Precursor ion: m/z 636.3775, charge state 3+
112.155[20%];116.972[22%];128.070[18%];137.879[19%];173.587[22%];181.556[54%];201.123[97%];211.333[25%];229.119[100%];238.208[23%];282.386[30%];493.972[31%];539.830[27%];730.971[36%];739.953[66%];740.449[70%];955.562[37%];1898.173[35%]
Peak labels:
| m/z | ion |
|---|---|
| 201.123 | a2 |
| 229.119 | b2 |
| 739.953 | y14²⁺ |
| 740.449 | y14²⁺ 13C |
| 955.562 | y9 |
Candidates: {"VEVTPLTIVHSSSALLLK": "60%"}

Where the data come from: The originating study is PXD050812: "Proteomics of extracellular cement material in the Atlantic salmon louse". Biological source: Lepeophtheirus salmonis. Recorded for this sample: material: cement (egg string material); time: adult female; extract: SDS-PAGE gel band at 100 kDa. The enzyme used for digestion was trypsin. Mass spectrometer: Orbitrap Eclipse. Fragmentation method: HCD.